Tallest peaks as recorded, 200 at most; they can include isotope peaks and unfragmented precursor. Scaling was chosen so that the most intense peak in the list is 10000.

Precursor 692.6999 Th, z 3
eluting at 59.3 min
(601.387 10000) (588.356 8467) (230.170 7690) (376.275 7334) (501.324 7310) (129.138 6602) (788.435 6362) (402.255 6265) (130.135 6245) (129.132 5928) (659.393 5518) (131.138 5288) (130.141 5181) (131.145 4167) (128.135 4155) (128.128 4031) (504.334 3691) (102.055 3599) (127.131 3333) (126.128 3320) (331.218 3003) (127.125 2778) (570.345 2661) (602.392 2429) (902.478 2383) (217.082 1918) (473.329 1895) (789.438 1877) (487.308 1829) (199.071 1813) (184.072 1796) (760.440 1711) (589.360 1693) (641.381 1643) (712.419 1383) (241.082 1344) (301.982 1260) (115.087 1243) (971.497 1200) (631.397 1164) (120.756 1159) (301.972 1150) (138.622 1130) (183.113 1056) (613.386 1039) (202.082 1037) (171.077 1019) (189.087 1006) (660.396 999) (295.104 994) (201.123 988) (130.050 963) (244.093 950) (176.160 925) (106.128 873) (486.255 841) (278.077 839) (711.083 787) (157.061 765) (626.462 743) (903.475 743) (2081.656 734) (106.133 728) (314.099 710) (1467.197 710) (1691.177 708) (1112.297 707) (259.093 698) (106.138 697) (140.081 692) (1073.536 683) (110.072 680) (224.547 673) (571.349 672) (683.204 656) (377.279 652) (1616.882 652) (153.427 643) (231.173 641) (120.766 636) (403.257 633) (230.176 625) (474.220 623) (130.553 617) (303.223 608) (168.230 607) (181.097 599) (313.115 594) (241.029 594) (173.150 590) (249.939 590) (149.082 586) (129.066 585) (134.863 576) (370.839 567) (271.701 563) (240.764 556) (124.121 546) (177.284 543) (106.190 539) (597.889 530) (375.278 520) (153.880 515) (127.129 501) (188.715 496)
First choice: (+229.16)-TAVSAENSEEVEPQK(+229.16) - 0.99
Formula: C82[13C]8H148N20[15N]2O33; Theoretical neutral mass: 2075.0788 Da; Backbone bonds with an ion: 10 of 14; Measured neutral mass: 2075.078 Da
Matched peaks: Imm-E at 102.055; reporter ion at 126.128; reporter ion at 127.125; reporter ion at 127.129; reporter ion at 127.131; reporter ion at 128.128; reporter ion at 128.135; reporter ion at 129.132; reporter ion at 129.138; reporter ion at 130.135; reporter ion at 130.141; reporter ion at 131.138; reporter ion at 131.145; internal-NS-H2O at 184.072; internal-SE-CO at 189.087; internal-SE-H2O at 199.071; internal-NS at 202.082; internal-SE at 217.082; intact tag at 230.170; intact tag 13C at 231.173; internal-EE-H2O at 241.082; internal-EN at 244.093; internal-EE at 259.093; a1 at 303.223; b1 at 331.218; y1 at 376.275; y1 13C at 377.279; b2 at 402.255; b2 13C at 403.257; a3 at 473.329; y2-NH3 at 487.308; b3 at 501.324; y2 at 504.334; b4-H2O at 570.345; b4-H2O 13C at 571.349; b4 at 588.356; b4 13C at 589.360; y3 at 601.387; y3 13C at 602.392; a5 at 631.397; b5-H2O at 641.381; b5 at 659.393; b5 13C at 660.396; y4-H2O at 712.419; a6 at 760.440; b6 at 788.435; b6 13C at 789.438; b7 at 902.478; b7 13C at 903.475; b8-H2O at 971.497

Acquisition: Sample source (organism): Drosophila melanogaster. EdU pulse (about 10 min) or thymidine chase (30 min), formaldehyde fixation, click biotinylation, streptavidin capture; trypsin digestion, TMT10plex labelling, MudPIT LC-MS/MS on Exploris 480 (embryos) or Q Exactive HF (S2 cells), Proteome Discoverer search results. Recorded for this sample: material: whole embryos; time: 3-5 h after egg laying (post-MZT); extract: iPOND streptavidin pull-down of EdU-labelled nascent chromatin; multiplexed conditions: EdU pulse and thymidine chase replicates. The digestion used trypsin. The data were collected using HCD fragmentation.